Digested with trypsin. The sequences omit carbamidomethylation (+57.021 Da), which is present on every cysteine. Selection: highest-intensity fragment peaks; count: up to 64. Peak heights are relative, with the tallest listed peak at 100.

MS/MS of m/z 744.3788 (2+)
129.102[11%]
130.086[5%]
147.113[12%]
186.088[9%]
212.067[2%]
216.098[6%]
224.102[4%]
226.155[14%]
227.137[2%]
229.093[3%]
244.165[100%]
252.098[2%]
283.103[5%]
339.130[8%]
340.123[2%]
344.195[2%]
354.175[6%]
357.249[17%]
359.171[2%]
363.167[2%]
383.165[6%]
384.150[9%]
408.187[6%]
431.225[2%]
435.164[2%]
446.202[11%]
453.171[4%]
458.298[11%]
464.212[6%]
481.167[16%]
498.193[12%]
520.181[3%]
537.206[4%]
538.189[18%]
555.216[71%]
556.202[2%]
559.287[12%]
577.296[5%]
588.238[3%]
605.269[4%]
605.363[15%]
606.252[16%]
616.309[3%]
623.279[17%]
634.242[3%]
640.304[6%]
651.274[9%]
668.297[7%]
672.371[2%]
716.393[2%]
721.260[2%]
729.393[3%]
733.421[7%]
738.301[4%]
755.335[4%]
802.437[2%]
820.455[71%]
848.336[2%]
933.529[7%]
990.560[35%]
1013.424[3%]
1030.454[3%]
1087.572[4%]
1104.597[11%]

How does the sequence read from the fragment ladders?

Precursor m/z = 744.3788, charge = 2+, neutral mass = 1486.743 Da.

Take water plus a proton (19.018) as the start and read the y series from the C-terminus:
y1 147.113: +128.095 = K
y2 244.165: +97.052 = P
y3 357.249: +113.084 = L/I
y4 458.298: +101.049 = T
y5 605.363: +147.065 = F
y6 733.421: +128.058 = Q
y7 820.455: +87.034 = S
y8 933.529: +113.074 = L/I
y9 990.560: +57.031 = G
y10 1104.597: +114.037 = N
Last y ion to whole peptide (MH+): 383.15 = an unread stretch

b ladder as read from the N-terminus, with a proton (1.007) as the base:
b(n) 384.150: +383.143 = an unread stretch
b(n) 498.193: +114.043 = N
b(n) 555.216: +57.023 = G
b(n) 668.297: +113.081 = L/I
b(n) 755.335: +87.038 = S
b(n) 1030.454: +275.119 = possibly F + Q, or K + M(+15.99) (order not shown)

From these steps alone: (383.143 Da)NGLSQFTLPK. L = Leu or Ile.

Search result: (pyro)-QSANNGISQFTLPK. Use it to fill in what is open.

Gap 383.143 -> (pyro)-QSAN (383.144)
Total: 1486.742 Da calculated, 1486.743 Da from the precursor.

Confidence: high, 99%
Fragment assignments: [(129.102, "y1-H2O"), (130.086, "y1-NH3"), (147.113, "y1"), (186.088, "AN internal"), (216.098, "SQ internal"), (226.155, "y2-H2O"), (227.137, "y2-NH3"), (229.093, "NN internal"), (244.165, "y2"), (252.098, "b3-H2O"), (357.249, "y3"), (363.167, "SQF internal"), (384.150, "b4"), (458.298, "y4"), (464.212, "SQFT internal"), (481.167, "b5-NH3"), (498.193, "b5"), (537.206, "b6-H2O"), (538.189, "b6-NH3"), (555.216, "b6"), (605.363, "y5"), (640.304, "a7"), (651.274, "b7-NH3"), (668.297, "b7"), (716.393, "y6-NH3"), (733.421, "y6"), (738.301, "b8-NH3"), (755.335, "b8"), (802.437, "y7-H2O"), (820.455, "y7"), (933.529, "y8"), (990.560, "y9"), (1013.424, "b10-NH3"), (1030.454, "b10"), (1087.572, "y10-NH3"), (1104.597, "y10")]